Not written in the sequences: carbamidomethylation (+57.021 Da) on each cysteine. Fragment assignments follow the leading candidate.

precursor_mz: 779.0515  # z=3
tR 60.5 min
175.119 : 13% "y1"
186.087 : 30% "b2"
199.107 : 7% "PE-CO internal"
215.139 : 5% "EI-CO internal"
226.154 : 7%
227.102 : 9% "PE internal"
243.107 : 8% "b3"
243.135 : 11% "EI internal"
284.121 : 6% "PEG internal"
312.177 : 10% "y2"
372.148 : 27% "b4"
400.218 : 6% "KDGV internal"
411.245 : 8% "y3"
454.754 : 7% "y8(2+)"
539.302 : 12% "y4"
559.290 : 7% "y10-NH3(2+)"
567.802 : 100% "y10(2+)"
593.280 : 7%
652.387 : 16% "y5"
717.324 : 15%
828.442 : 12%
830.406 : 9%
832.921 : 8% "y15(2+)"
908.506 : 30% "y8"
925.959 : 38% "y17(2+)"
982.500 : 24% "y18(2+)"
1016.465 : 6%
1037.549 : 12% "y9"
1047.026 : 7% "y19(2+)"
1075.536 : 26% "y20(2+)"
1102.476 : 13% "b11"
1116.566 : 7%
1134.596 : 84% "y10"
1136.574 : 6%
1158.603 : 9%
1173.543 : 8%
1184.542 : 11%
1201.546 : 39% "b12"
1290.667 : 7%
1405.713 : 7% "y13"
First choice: NAGEIGEMKDGVPEGAQLQVHR
Probability correct: 99%
Other contenders: none close
Error: -2.6 ppm
Cleavages seen: 15 of 21
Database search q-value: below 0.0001
From protein: Y box protein 3 (A0A8C2MGZ1)
Protein positions: 183-204

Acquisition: The biological material was derived from Cricetulus griseus. Conditions of this sample: strain: CHO-K1 (monoclonal antibody producing); material: cells; medium: SFM-II; treatment: temperature shift to 31 °C. Proteins were subjected to digestion with trypsin. MS instrument: Orbitrap Eclipse | fragmentation: HCD.